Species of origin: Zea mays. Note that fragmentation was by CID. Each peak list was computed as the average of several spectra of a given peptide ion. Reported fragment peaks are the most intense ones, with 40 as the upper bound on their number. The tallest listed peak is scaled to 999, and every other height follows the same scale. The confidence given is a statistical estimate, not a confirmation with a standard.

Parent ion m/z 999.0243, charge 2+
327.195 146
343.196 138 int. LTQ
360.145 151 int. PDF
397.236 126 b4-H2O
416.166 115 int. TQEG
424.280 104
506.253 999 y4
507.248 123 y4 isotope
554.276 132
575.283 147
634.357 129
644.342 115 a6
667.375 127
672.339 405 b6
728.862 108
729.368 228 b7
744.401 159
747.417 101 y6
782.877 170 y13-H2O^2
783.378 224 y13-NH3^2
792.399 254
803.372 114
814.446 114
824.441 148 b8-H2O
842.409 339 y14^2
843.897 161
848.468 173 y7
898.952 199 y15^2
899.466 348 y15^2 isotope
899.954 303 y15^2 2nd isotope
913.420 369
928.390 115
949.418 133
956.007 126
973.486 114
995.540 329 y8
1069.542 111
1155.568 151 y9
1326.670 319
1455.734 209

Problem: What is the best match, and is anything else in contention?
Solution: SLLTQEGIC(cam)FTLKPDFK
P(correct): 99%

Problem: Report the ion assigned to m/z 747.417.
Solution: The signal at m/z 747.417 corresponds to y6, namely the last 6 residues (LKPDFK), charge 1+.